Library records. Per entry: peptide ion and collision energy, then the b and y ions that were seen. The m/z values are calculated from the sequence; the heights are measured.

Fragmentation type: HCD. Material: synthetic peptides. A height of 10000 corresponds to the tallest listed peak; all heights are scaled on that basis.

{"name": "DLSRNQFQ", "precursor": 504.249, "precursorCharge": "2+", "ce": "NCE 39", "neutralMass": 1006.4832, "ions": [[147.076,10000,"y1"],[229.118,2148,"b2"],[293.651,237,"b5^2"],[294.145,2394,"y2"],[316.150,288,"b3"],[357.680,439,"b6^2"],[472.251,1603,"b4"],[586.294,3196,"b5"],[692.347,781,"y5"],[714.353,7051,"b6"],[779.379,7681,"y6"],[861.421,1302,"b7"]]}

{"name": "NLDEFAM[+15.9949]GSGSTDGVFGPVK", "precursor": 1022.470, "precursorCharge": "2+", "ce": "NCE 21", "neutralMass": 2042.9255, "ions": [[147.113,1060,"y1"],[228.134,2805,"b2"],[343.161,1606,"b3"],[343.234,1902,"y3"],[400.255,7935,"y4"],[472.204,4602,"b4"],[547.324,7886,"y5"],[619.272,3298,"b5"],[646.392,327,"y6"],[677.819,358,"y14^2"],[690.309,4365,"b6"],[703.414,2732,"y7"],[713.338,1067,"y15^2"],[786.872,2311,"y16^2"],[818.441,1755,"y8"],[837.345,4521,"b7"],[851.393,1838,"y17^2"],[894.366,1526,"b8"],[908.907,3601,"y18^2"],[919.488,2113,"y9"],[965.449,1046,"y19^2"],[981.398,3103,"b9"],[1006.520,2334,"y10"],[1038.420,765,"b10"],[1063.542,6772,"y11"],[1125.452,542,"b11"],[1150.574,2935,"y12"],[1207.595,10000,"y13"],[1341.526,965,"b13"],[1354.631,6904,"y14"],[1425.668,6421,"y15"],[1497.616,2107,"b15"],[1572.736,3064,"y16"],[1644.685,1699,"b16"],[1701.779,1079,"y17"],[1816.806,451,"y18"],[1897.827,398,"b19"]]}

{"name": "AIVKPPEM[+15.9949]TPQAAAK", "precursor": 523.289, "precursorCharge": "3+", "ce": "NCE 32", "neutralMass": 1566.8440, "ions": [[147.113,676,"y1"],[185.128,1646,"b2"],[218.150,319,"y2"],[284.197,97,"b3"],[289.187,194,"y3"],[293.171,279,"y6^2"],[488.283,169,"y5"],[530.261,304,"y10^2"],[578.787,10000,"y11^2"],[585.336,1093,"y6"],[642.834,1334,"y12^2"],[686.383,407,"y7"],[692.369,1370,"y13^2"],[735.440,127,"b7"],[833.419,159,"y8"],[1059.514,457,"y10"],[1156.567,714,"y11"]]}

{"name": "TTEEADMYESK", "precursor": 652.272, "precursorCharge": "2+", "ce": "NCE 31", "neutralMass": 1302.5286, "ions": [[147.113,1393,"y1"],[203.103,7134,"b2"],[234.145,4946,"y2"],[332.145,832,"b3"],[363.187,2988,"y3"],[461.188,249,"b4"],[526.251,4062,"y4"],[647.252,225,"b6"],[657.291,4292,"y5"],[772.318,5190,"y6"],[843.355,7417,"y7"],[972.398,7783,"y8"],[1101.440,10000,"y9"],[1202.488,906,"y10"]]}

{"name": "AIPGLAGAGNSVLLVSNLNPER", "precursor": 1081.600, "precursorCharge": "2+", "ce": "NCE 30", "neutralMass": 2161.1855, "ions": [[175.119,1282,"y1"],[185.128,4382,"b2"],[339.203,970,"b4"],[401.214,6157,"y3"],[515.257,3193,"y4"],[628.341,1692,"y5"],[742.384,1354,"y6"],[829.416,10000,"y7"],[928.485,6929,"y8"],[989.539,2961,"y20^2"],[1008.547,1244,"b12"],[1041.569,5894,"y9"],[1154.653,6318,"y10"],[1253.721,1725,"y11"],[1340.753,3057,"y12"],[1511.818,4834,"y14"],[1639.876,2917,"y16"]]}

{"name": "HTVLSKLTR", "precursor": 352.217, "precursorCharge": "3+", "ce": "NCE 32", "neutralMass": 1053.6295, "ions": [[175.119,7383,"y1"],[239.114,4915,"b2"],[259.176,383,"y4^2"],[276.167,4128,"y2"],[302.692,293,"y5^2"],[338.182,4045,"b3"],[389.251,10000,"y3"],[451.266,1558,"b4"],[517.346,2499,"y4"],[538.298,626,"b5"],[604.378,3726,"y5"],[717.462,1904,"y6"]]}

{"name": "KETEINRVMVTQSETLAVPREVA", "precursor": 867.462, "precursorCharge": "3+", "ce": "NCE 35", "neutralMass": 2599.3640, "ions": [[258.145,1766,"b2"],[436.235,1175,"b7^2"],[474.267,876,"y4"],[551.290,2376,"b9^2"],[571.320,8897,"y5"],[670.388,3283,"y6"],[741.425,10000,"y7"],[823.414,1300,"b14^2"],[854.509,5181,"y8"],[943.512,1004,"y17^2"],[955.557,6332,"y9"],[1000.533,2039,"y18^2"],[1057.075,1386,"y19^2"],[1084.600,2596,"y10"],[1101.572,1844,"b9"],[1121.597,1417,"y20^2"],[1171.632,3823,"y11"],[1172.120,4900,"y21^2"],[1200.641,8727,"b10"],[1236.642,2504,"y22^2"]]}

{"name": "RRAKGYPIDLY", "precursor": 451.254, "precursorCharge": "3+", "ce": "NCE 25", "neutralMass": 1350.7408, "ions": [[182.081,2815,"y1"],[295.165,480,"y2"],[366.717,144,"b6^2"],[415.243,138,"b7^2"],[471.785,718,"b8^2"],[529.299,10000,"b9^2"],[585.841,6699,"b10^2"]]}

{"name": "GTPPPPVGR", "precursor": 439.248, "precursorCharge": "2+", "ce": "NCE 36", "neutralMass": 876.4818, "ions": [[159.076,608,"b2"],[175.119,507,"y1"],[214.634,1053,"y4^2"],[232.140,224,"y2"],[256.129,51,"b3"],[263.161,6670,"y5^2"],[311.687,7124,"y6^2"],[331.209,305,"y3"],[360.214,1450,"y7^2"],[428.262,5015,"y4"],[525.314,10000,"y5"],[622.367,7046,"y6"],[719.420,1743,"y7"]]}

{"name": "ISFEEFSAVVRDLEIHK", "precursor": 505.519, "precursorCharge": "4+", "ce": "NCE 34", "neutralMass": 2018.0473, "ions": [[147.113,1580,"y1"],[201.123,1622,"b2"],[284.172,4014,"y2"],[320.195,176,"y5^2"],[348.192,298,"b3"],[370.221,272,"y9^3"],[393.900,117,"y10^3"],[397.256,1758,"y3"],[455.759,396,"y7^2"],[477.234,1321,"b4"],[505.293,4421,"y8^2"],[526.298,907,"y4"],[554.827,5869,"y9^2"],[590.346,6870,"y10^2"],[606.277,1750,"b5"],[633.862,10000,"y11^2"],[639.382,547,"y5"],[707.396,2932,"y12^2"],[753.345,303,"b6"],[754.409,638,"y6"],[771.917,2439,"y13^2"],[836.439,2959,"y14^2"],[910.510,139,"y7"],[1009.579,188,"y8"]]}

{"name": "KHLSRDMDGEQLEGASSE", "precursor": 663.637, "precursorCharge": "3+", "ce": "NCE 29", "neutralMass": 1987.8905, "ions": [[148.060,10000,"y1"],[235.092,8091,"y2"],[266.161,779,"b2"],[322.124,1838,"y3"],[492.240,489,"b8^2"],[649.301,8101,"b11^2"],[705.843,5176,"b12^2"],[770.365,5259,"b13^2"],[798.875,5444,"b14^2"],[834.394,7183,"b15^2"],[877.910,3206,"b16^2"],[983.473,795,"b8"],[1169.537,565,"b10"]]}

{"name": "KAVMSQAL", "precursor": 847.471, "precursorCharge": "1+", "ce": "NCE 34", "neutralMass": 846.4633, "ions": [[132.102,1320,"y1"],[200.139,1927,"b2"],[299.208,6089,"b3"],[418.230,762,"y4"],[430.248,10000,"b4"],[517.280,4841,"b5"],[549.270,964,"y5"],[645.339,5190,"b6"],[716.376,5879,"b7"]]}

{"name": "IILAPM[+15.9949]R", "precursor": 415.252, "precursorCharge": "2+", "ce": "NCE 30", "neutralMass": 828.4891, "ions": [[175.119,538,"y1"],[227.175,4548,"b2"],[340.259,503,"b3"],[419.207,2280,"y3"],[490.244,2769,"y4"],[603.328,10000,"y5"],[716.412,926,"y6"]]}